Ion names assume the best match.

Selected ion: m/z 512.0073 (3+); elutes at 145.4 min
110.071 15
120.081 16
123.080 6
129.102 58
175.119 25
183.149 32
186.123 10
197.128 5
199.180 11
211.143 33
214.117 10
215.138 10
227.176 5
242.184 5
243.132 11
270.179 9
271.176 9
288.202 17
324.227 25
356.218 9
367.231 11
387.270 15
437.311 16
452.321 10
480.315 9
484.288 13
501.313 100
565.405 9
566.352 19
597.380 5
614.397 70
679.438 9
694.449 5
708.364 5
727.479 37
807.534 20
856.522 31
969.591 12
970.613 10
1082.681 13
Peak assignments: 175.12 (y1), 183.15 (int. PI-CO), 186.12 (int. NV-CO), 199.18 (int. II-CO), 211.14 (int. PI), 214.12 (int. NV), 215.14 (int. LE-CO), 227.18 (int. II), 242.18 (b2), 243.13 (int. LE), 271.18 (y2-NH3), 288.20 (y2), 324.23 (int. PII), 356.22 (int. ILE), 387.27 (y3), 437.31 (int. PIIL), 452.32 (b4), 484.29 (y4-NH3), 501.31 (y4), 565.41 (b5), 566.35 (int. PIILE), 614.40 (y5), 679.44 (int. PIILEL), 727.48 (y6), 807.53 (b7), 856.52 (y7), 1082.68 (y9)
First choice: IKPIILELLNVIR
Certainty: almost certain
Chemical formula: C73H132N18O17
Error: -1.1 ppm
Bond coverage: 10 of 12
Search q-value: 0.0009
Stretches of unproven order: I1-K2, P3-I4

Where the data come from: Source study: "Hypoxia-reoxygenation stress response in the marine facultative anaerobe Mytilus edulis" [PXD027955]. The sample material stems from Mytilus edulis. Conditions of this sample: material: digestive gland mitochondria; extract: phosphoprotein enrichment; treatment: hypoxia-reoxygenation (10 min anoxia, 15 min reoxygenation). Proteins were cut into peptides with trypsin. Tandem mass spectra were obtained on Q Exactive.